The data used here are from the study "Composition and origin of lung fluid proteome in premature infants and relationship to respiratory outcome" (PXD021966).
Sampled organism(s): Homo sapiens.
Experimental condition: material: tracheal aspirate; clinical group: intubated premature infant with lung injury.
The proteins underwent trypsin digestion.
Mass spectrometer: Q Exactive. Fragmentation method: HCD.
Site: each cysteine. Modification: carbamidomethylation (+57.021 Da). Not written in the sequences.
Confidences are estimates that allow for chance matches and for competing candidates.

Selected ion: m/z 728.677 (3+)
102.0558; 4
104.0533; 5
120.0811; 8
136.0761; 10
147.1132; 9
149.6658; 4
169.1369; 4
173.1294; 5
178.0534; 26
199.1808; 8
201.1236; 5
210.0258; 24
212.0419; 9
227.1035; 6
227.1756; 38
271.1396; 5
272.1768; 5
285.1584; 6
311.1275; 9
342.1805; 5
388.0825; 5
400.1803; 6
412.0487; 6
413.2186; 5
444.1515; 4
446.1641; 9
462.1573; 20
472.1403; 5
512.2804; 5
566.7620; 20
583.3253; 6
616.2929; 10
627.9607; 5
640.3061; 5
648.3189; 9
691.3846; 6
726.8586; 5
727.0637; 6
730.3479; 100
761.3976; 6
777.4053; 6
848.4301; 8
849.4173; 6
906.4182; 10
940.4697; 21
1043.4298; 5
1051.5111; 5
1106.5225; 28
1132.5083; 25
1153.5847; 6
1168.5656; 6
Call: AAQAAVASYNMGSNSIYYFR 90%
PTMs: none | Chemical formula: C97H142N26O30S | Explained intensity: 18% | Backbone bonds with an ion: 9 of 19 | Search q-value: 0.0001 | From protein: Cystatin-M (CST6, Q15828) | Protein positions: 51-70 | Protein's organism: Homo sapiens | Observed mass: 2183.009 Da
Marked peaks:
102.0558; 4 "none"
104.0533; 5 "imm M"
120.0811; 8 "imm F"
136.0761; 10 "imm Y"
147.1132; 9 "none"
149.6658; 4 "none"
169.1369; 4 "none"
173.1294; 5 "none"
178.0534; 26 "none"
199.1808; 8 "none"
201.1236; 5 "none"
210.0258; 24 "none"
212.0419; 9 "none"
227.1035; 6 "none"
227.1756; 38 "none"
271.1396; 5 "b3"
272.1768; 5 "none"
285.1584; 6 "none"
311.1275; 9 "none"
342.1805; 5 "b4"
388.0825; 5 "none"
400.1803; 6 "none"
412.0487; 6 "none"
413.2186; 5 "b5"
444.1515; 4 "none"
446.1641; 9 "none"
462.1573; 20 "none"
472.1403; 5 "none"
512.2804; 5 "b6"
566.7620; 20 "none"
583.3253; 6 "b7"
616.2929; 10 "none"
627.9607; 5 "none"
640.3061; 5 "none"
648.3189; 9 "y4"
691.3846; 6 "none"
726.8586; 5 "none"
727.0637; 6 "none"
730.3479; 100 "none"
761.3976; 6 "y5"
777.4053; 6 "none"
848.4301; 8 "y6"
849.4173; 6 "none"
906.4182; 10 "none"
940.4697; 21 "none"
1043.4298; 5 "none"
1051.5111; 5 "none"
1106.5225; 28 "y9"
1132.5083; 25 "none"
1153.5847; 6 "none"
1168.5656; 6 "none"